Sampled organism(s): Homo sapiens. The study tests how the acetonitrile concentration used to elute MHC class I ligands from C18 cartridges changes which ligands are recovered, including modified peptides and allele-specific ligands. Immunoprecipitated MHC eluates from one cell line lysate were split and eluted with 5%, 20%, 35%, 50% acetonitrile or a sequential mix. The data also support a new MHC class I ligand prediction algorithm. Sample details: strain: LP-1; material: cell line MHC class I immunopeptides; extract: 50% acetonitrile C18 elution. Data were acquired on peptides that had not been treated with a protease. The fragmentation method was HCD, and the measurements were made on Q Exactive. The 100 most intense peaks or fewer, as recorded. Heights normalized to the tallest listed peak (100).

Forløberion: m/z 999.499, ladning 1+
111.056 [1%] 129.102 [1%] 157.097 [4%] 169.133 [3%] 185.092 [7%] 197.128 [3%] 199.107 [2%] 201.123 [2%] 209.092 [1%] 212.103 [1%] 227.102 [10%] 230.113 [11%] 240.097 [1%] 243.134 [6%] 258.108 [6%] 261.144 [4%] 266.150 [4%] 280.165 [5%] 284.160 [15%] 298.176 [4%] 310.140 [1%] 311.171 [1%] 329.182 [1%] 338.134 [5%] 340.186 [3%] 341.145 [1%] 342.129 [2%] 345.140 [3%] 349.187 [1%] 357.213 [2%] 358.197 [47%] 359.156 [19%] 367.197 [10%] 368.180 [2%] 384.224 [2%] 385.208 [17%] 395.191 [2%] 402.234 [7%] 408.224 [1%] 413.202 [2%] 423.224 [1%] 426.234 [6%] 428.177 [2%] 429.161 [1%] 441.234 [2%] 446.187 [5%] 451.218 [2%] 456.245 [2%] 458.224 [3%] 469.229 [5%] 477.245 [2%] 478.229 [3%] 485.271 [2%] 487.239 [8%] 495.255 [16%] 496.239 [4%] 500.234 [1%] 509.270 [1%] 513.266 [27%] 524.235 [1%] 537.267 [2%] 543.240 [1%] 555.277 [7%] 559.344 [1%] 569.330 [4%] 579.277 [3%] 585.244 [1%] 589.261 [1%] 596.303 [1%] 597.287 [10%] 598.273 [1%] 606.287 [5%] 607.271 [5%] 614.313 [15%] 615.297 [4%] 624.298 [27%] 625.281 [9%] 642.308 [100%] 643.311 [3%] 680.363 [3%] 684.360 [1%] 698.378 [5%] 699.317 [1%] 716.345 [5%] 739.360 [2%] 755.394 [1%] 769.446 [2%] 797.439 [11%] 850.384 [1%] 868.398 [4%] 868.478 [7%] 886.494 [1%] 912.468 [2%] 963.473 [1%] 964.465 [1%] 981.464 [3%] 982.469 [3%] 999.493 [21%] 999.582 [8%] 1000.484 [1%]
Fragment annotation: 261.144 (y2 +EL), 358.197 (y3 +P), 487.239 (y4 +E), 615.297 (y5 +Q), 716.345 (y6 +T), 912.468 (y8 +PV), 185.092 (b2 +SP), 284.160 (b3 +V), 385.208 (b4 +T), 513.266 (b5 +Q), 642.308 (b6 +E), 739.360 (b7 +P), 868.398 (b8 +E), 243.134 (y2-H2O), 340.186 (y3-H2O), 469.229 (y4-H2O), 597.287 (y5-H2O), 598.273 (y5-NH3), 699.317 (y6-NH3), 367.197 (b4-H2O), 495.255 (b5-H2O), 496.239 (b5-NH3), 624.298 (b6-H2O), 625.281 (b6-NH3), 157.097 (a2), 357.213 (a4), 485.271 (a5), 614.313 (a6), 999.493 (parent), 169.133 (internal PV-CO), 197.128 (internal PV), 199.107 (internal EP-CO), 201.123 (internal VT), 209.092 (internal EP-H2O), 212.103 (internal TQ-H2O), 227.102 (internal EP), 230.113 (internal TQ), 240.097 (internal QE-H2O), 258.108 (internal QE), 280.165 (internal PVT-H2O), 298.176 (internal PVT), 311.171 (internal VTQ-H2O), 329.182 (internal VTQ), 341.145 (internal TQE-H2O), 359.156 (internal TQE), 426.234 (internal PVTQ), 458.224 (internal VTQE), 555.277 (internal PVTQE), 643.311 (b6 isotope)
Putative IDs:
- SPVTQEPEL 99%
Modified residues: none | Chemical formula: C43H70N10O17 | Matched intensity: 78% | Bond coverage: 8 of 8 | Species: Homo sapiens | Neutral mass: 998.492 Da | Order not shown by the fragments: none